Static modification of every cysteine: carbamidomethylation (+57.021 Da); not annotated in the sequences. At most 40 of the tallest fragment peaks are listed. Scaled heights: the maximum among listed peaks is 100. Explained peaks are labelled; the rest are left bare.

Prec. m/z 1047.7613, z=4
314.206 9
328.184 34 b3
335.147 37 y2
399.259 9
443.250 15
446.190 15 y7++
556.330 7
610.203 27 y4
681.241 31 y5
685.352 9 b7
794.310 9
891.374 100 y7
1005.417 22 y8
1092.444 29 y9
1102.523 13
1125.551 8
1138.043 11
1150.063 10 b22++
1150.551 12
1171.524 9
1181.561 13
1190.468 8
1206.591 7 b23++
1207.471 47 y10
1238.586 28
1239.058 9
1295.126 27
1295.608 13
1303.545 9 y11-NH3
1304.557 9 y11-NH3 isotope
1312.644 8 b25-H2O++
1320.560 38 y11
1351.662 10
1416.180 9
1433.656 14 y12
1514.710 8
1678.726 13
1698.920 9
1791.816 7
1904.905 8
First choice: VLN[+0.9840]VSGNQLTTLEESAFHSVGNLETLILDSNPLACDCR (moderate)

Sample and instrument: Biological source: Mus musculus. The sample: genotype: wild type. Peptides were generated by digestion with trypsin. Fragmentation: HCD; instrument: Q Exactive Plus.